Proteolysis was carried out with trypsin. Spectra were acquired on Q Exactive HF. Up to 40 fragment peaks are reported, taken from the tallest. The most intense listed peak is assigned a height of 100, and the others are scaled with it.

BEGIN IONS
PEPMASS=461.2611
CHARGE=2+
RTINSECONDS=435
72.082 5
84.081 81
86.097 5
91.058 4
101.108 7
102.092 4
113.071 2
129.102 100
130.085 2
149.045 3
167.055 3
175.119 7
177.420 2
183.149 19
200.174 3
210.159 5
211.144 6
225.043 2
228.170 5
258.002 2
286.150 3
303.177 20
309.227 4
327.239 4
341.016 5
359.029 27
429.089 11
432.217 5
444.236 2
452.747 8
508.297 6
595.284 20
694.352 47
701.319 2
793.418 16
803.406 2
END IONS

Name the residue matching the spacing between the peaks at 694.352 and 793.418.
The two peaks differ by 99.066; this matches valine (V), residue mass 99.068.

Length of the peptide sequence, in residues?
7 amino acid residues.

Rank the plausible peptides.
KVVYEQR
Confidence: 0.99

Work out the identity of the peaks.
imm. V: 72.082
imm. K-NH3: 84.081
a1: 101.108
y1: 175.119
a2: 200.174
b2-H2O: 210.159
b2-NH3: 211.144
b2: 228.170
y2-NH3: 286.150
y2: 303.177
b3-H2O: 309.227
b3: 327.239
y3: 432.217
precursor-NH3++: 452.747
y4: 595.284
y5: 694.352
y6: 793.418

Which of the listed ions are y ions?
y1, y2, y3, y4, y5 and y6.